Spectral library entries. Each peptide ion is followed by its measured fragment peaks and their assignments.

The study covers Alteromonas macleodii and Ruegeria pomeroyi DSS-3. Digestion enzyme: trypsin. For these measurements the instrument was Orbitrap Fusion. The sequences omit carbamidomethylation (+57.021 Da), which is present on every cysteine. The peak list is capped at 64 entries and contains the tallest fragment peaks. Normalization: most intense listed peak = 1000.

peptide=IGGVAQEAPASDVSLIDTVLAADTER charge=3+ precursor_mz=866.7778
169.097	54 = int AP
173.128	97 = int SL-CO
175.118	267 = y1
201.123	102 = int SL
211.144	51
214.118	52 = int GGV
217.081	56 = int DT
228.133	77 = b3
229.117	52 = int ID
284.123	90
285.155	115 = int GGVA
298.137	58 = int EAP
299.207	103 = a4
304.160	64 = y2
312.154	151
327.201	88 = b4
329.144	85 = int AQE
353.144	74
371.154	236 = int PASD
398.239	66 = b5
405.208	417 = y3
429.234	69 = int SLID
470.226	84 = int PASDV
509.269	58 = b6-NH3
520.235	284 = y4
526.298	95 = b6
539.245	167
557.257	83 = int PASDVS
591.271	526 = y5
598.302	86
613.290	90
632.810	178
638.310	53 = b7-NH3
641.814	111
642.307	73
655.339	125 = b7
662.307	796 = y6
689.351	139
698.375	59 = a8
708.360	77 = b8-H2O
709.352	73 = b8-NH3
726.375	487 = b8
775.392	1000 = y7
783.421	56
874.462	279 = y8
894.459	105 = b10
898.456	58
975.506	240 = y9
981.492	114 = b11
992.512	67
1036.585	52
1072.518	109 = y10-H2O
1090.533	587 = y10
1096.523	254 = b12
1178.609	69
1185.594	62
1195.598	94 = b13
1203.617	269 = y11
1264.614	285 = b14-H2O
1282.623	113 = b14
1377.701	59 = b15-H2O
1395.715	108 = b15
1396.708	118 = b15 M+1
1403.741	79 = y13
Confidence: 0.99

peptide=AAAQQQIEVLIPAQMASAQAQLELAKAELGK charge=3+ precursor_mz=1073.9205
169.097	132 = int PA
175.119	141
200.102	380 = int AQ
201.123	128 = int EV-CO
214.119	186 = b3
226.118	183
229.118	303 = int EV
231.144	176
240.097	158
243.134	139 = int IE
257.124	337 = int QQ
271.139	195 = int AAQ
297.155	600 = int PAQ
311.135	162
317.217	167 = y3
328.161	125 = int AQQ
342.207	483
353.181	116
359.202	119
368.154	134
382.169	105
428.197	154 = int PAQM
446.261	127 = y4
455.286	231 = int IEVL
470.233	273 = b5
481.240	71
482.225	130
499.236	189 = int PAQMA
517.301	255 = y5
581.277	160 = b6-NH3
583.339	141
598.291	238 = b6
645.398	195 = y6
711.383	226 = b7
716.430	179 = y7
785.352	110
829.510	115 = y8
840.419	143 = b8
856.398	133
933.451	211
939.483	162 = b9
958.547	132 = y9
1019.537	149 = y20-NH3^2
1028.049	1000 = y20^2
1052.573	163 = b10
1071.646	70 = y10
1084.599	210 = y21^2
1098.543	107
1141.634	167
1191.660	129
1195.667	142
1226.596	141
1255.683	180
1270.728	255 = y12
1321.623	145
1398.778	163 = y13
1469.833	177 = y14
1556.848	296 = y15
1607.786	258
1627.904	223 = y16
1758.919	147 = y17
1759.952	179
2055.098	706 = y20
2058.109	118
Confidence: 0.99

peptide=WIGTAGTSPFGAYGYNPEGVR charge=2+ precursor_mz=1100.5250
159.091	225 = imm W
175.119	440 = y1
200.142	93
212.102	97
219.113	146
244.093	172
255.149	131
272.176	500 = a2
279.097	98
300.169	117 = b2
331.207	178 = y3
348.153	98
394.121	102
409.184	92
457.204	94
557.304	328 = y5
669.329	109 = b7-H2O
671.347	150 = y6
701.376	324
702.378	391
761.396	92
814.458	184
815.461	264
816.459	287
858.444	408
891.432	297 = y8
929.485	205
930.485	247
931.491	304
1043.573	88
1044.577	108
1054.493	232 = y9
1055.481	133
1069.541	1000
1157.610	148
1158.618	154
1159.619	166
1168.617	136
1182.547	299 = y11
1285.661	102
1286.662	279
1287.656	375
1289.679	148
1329.625	94 = y12
1334.607	368
1397.671	88
1400.746	128
1426.675	942 = y13
1498.726	213
1513.706	374 = y14
1561.767	106
1562.716	157
1614.760	145 = y15
1668.829	105
1671.773	337 = y16
1676.797	124
1742.817	120 = y17
1743.796	185
1744.821	94
1755.862	132
1791.831	115
1900.870	140 = y19
1901.844	212
1902.900	107
Confidence: 0.99

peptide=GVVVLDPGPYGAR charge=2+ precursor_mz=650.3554
157.097	93 = b2
171.149	65 = int VV-CO
175.119	44 = y1
185.164	24 = int VL-CO
199.144	60 = int VV
201.123	12 = int LD-CO
207.112	11
211.144	78
213.160	18 = int VL
229.117	13 = int LD
232.140	17
256.165	347 = b3
270.181	27
272.123	11
303.177	13 = y3
324.228	18
327.238	38 = a4
328.186	26 = int VLD
341.254	23
344.144	12
355.233	80 = b4
359.187	44 = y7^2
369.249	42
371.192	15
387.202	11
423.297	10
427.255	14 = int VVLD
440.323	13 = a5
445.228	11
468.316	11 = b5
472.208	11
535.824	50
543.255	11 = int PGPYGA
563.293	23 = y5
593.338	23
620.314	35 = y6
657.334	16
676.334	10
682.356	37
682.857	45
699.379	16
700.339	32 = y7-NH3
711.850	13
717.366	1000 = y7
764.404	17
807.405	12
807.906	19
815.373	10 = y8-NH3
832.393	94 = y8
940.534	11
945.477	87 = y9
982.383	11
1044.545	57 = y10
1143.614	12 = y11
Confidence: 0.99